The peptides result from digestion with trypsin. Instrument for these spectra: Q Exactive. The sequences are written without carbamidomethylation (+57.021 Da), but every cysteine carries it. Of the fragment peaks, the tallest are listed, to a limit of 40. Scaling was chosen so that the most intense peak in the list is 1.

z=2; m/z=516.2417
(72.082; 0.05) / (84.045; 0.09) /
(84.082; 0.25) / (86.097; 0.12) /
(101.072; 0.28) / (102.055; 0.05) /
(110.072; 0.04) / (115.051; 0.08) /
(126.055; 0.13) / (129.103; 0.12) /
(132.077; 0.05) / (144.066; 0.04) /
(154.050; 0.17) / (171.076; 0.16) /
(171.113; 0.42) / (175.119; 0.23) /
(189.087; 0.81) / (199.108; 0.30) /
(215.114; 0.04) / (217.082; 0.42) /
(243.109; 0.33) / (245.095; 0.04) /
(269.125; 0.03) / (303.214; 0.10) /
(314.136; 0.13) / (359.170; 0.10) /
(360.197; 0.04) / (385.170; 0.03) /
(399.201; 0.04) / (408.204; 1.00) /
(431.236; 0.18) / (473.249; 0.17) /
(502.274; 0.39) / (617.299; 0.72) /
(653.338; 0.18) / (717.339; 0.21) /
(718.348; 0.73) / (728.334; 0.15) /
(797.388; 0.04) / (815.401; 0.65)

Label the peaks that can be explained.
y1 at 175.12, y3 at 360.20, y4 at 431.24, y5 at 502.27, y6 at 617.30, y7 at 718.35, y8 at 815.40, y8++ at 408.20, b2 at 217.08, b3 at 314.14, y8-H2O at 797.39, y8-H2O++ at 399.20, a2 at 189.09, int(PT-CO) at 171.11, int(PT) at 199.11, int(PTDA) at 385.17, imm. E-H2O at 84.05, imm. E at 102.06

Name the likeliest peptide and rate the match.
* SEPTDAANAR (confident)